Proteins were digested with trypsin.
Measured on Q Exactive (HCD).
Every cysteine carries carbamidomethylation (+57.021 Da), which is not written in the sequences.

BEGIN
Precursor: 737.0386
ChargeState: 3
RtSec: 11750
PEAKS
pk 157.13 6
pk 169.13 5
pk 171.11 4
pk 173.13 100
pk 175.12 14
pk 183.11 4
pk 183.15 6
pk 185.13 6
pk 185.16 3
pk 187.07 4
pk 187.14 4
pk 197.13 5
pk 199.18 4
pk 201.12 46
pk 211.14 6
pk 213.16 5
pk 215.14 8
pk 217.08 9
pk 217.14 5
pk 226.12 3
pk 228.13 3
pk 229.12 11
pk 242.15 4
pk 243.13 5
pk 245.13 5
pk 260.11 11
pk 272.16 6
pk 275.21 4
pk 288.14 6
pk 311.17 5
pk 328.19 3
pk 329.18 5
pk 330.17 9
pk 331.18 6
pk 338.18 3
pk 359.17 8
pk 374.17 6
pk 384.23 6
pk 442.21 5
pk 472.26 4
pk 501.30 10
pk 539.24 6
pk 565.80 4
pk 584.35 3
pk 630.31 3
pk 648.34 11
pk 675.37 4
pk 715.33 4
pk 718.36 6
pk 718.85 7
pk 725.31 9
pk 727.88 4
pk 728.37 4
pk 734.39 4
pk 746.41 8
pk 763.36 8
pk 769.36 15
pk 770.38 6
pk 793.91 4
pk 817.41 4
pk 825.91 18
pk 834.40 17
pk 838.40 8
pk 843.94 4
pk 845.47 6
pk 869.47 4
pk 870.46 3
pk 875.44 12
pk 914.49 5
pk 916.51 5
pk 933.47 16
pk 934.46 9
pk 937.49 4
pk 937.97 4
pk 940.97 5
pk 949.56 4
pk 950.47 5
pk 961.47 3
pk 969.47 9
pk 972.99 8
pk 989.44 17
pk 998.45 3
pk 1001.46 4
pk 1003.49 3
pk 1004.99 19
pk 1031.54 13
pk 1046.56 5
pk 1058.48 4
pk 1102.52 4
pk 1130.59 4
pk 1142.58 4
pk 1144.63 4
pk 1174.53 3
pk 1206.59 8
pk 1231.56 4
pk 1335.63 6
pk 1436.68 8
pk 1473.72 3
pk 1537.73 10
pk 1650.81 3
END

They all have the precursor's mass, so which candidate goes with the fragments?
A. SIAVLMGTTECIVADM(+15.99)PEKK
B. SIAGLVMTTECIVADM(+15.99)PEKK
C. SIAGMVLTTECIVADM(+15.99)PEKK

Chosen: C (SIAGMVLTTECIVADM(+15.99)PEKK). Matches among the b and y ions: 17 for A, 19 for B and 22 for C.

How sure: 99%
Fragment assignments: internal IA-CO = 157.13 | internal VA = 171.11 | a(2)+ = 173.13 | b(2)-H2O+ = 183.11 | internal IA = 185.13 | internal VL-CO = 185.16 | internal AD = 187.07 | internal LT-CO = 187.14 | internal LT-H2O = 197.13 | b(2)+ = 201.12 | internal VL = 213.16 | internal LT = 215.14 | y(4)-H2O++ = 242.15 | internal AGM = 260.11 | b(3)+ = 272.16 | y(2)+ = 275.21 | internal GMV = 288.14 | b(4)-H2O+ = 311.17 | b(4)+ = 329.18 | internal AGMV = 359.17 | b(5)-H2O+ = 442.21 | y(4)+ = 501.30 | y(5)+ = 648.34 | y(12)++ = 718.85 | y(6)+ = 763.36 | y(13)++ = 769.36 | y(14)-CH4SO++ = 793.91 | y(14)++ = 825.91 | y(7)+ = 834.40 | y(8)-CH4SO+ = 869.47 | y(15)++ = 875.44 | y(8)+ = 933.47 | y(16)++ = 940.97 | y(17)++ = 969.47 | y(18)-CH4SO++ = 972.99 | y(18)++ = 1004.99 | y(9)+ = 1046.56 | y(10)-CH4SO+ = 1142.58 | y(10)+ = 1206.59 | y(11)+ = 1335.63 | y(12)+ = 1436.68 | y(13)-CH4SO+ = 1473.72 | y(13)+ = 1537.73 | y(14)+ = 1650.81